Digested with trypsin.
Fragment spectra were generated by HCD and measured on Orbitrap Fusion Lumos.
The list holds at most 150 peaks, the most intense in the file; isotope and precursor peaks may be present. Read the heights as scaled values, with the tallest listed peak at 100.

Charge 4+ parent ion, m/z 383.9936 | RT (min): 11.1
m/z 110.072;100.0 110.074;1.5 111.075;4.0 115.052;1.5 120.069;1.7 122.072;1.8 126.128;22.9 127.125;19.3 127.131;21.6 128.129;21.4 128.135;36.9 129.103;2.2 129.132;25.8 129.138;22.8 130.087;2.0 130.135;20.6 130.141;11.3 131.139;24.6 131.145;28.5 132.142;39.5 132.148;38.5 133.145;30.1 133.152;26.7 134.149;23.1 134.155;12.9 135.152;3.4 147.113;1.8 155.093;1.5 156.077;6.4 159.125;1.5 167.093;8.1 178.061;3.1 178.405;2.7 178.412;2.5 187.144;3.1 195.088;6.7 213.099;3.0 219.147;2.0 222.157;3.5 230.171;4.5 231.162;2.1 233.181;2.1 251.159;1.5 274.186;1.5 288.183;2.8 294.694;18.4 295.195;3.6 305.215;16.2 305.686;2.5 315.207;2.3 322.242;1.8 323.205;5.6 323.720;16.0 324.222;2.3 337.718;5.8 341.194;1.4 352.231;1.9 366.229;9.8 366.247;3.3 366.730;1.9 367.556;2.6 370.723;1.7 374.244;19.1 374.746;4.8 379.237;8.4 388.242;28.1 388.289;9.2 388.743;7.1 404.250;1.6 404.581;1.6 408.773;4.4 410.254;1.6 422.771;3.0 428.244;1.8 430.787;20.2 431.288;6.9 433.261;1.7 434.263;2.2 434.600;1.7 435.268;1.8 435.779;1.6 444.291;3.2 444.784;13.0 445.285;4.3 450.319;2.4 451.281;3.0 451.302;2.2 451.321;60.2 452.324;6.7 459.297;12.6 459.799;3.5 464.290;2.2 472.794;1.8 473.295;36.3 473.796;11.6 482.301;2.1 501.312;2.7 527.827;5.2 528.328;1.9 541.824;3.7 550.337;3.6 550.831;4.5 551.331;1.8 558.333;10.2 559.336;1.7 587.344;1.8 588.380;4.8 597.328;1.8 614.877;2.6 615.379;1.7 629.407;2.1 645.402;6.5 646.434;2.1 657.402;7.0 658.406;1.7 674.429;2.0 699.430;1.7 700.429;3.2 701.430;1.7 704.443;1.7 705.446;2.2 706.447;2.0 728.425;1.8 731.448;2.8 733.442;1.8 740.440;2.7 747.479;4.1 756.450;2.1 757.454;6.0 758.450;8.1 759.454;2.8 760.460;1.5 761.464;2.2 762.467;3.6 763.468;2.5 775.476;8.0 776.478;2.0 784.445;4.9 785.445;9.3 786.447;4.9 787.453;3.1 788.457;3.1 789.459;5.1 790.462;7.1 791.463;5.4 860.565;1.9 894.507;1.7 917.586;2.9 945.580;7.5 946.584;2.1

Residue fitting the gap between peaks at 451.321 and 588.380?
The difference is 137.059, which corresponds to histidine (H), residue mass 137.059.

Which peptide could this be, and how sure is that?
(+304.21)-RGGVTLGHK(+304.21) (confident, 99%)

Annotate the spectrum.
imm H 110.072
imm H isotope 111.075
tag reporter 126.128
tag reporter 127.125
tag reporter 127.131
tag reporter 128.129
tag reporter 128.135
tag reporter 129.132
tag reporter 129.138
tag reporter 130.135
tag reporter 130.141
tag reporter 131.139
tag reporter 131.145
tag reporter 132.142
tag reporter 132.148
tag reporter 133.145
tag reporter 133.152
tag reporter 134.149
tag reporter 134.155
tag reporter 135.152
internal GH-28 167.093
internal GH 195.088
b1^2+ 231.162
b2-17^2+ 251.159
b3^2+ 288.183
y2^2+ 294.694
y2^2+ isotope 295.195
intact tag 305.215
y3^2+ 323.205
b4^2+ 337.718
b5-18^2+ 379.237
b5^2+ 388.242
b5^2+ isotope 388.743
b6-18^2+ 435.779
b6^2+ 444.784
b6^2+ isotope 445.285
y1 451.321
y1 isotope 452.324
b7-18^2+ 464.290
b7^2+ 473.295
b7^2+ isotope 473.796
b2-17 501.312
y8-18^2+ 527.827
y8-18^2+ isotope 528.328
b8^2+ 541.824
b3-17 558.333
b3-17 isotope 559.336
y2 588.380
y3 645.402
a4 646.434
b4-17 657.402
b4-17 isotope 658.406
b4 674.429
a5 747.479
b5-17 758.450
b5-17 isotope 759.454
b5-17 2nd isotope 760.460
b5 775.476
b5 isotope 776.478
a7 917.586
b7 945.580
b7 isotope 946.584

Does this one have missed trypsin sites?
1, on the C-terminal side of R1.

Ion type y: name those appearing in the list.
y1, y2 and y3.

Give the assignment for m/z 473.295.
m/z 473.295: b7^2+, the first 7 residues (RGGVTLG), charge 2+.

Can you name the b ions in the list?
b1, b3, b4, b5, b6, b7 and b8.